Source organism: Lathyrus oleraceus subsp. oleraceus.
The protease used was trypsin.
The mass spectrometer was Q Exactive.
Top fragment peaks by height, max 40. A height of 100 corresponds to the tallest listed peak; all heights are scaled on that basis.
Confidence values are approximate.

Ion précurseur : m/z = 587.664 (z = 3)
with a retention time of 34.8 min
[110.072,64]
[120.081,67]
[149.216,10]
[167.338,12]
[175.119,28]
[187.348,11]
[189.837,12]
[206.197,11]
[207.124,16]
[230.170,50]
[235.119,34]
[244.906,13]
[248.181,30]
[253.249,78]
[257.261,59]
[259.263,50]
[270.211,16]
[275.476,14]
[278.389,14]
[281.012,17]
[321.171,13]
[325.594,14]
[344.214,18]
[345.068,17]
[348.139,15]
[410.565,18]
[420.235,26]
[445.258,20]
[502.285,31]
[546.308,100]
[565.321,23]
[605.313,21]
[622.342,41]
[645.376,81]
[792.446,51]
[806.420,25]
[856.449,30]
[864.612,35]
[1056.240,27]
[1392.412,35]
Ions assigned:
175.119	y1
565.321	y5
622.342	y6
856.449	y8
344.214	b1
445.258	b2
546.308	b3
645.376	b4
792.446	b5
605.313	y6-NH3
207.124	internal PH-CO
235.119	internal PH
110.072	imm H
120.081	imm F
230.170	cleaved tag
Assignment: [TMT6plex]-NTTVFIPHGPGHVR - 0.99
PTMs: a TMT 6/10/11-plex tag on the N-terminus; Formula: C77[13C]4H126N23[15N]O20; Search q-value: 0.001; Neutral mass: 1759.970 Da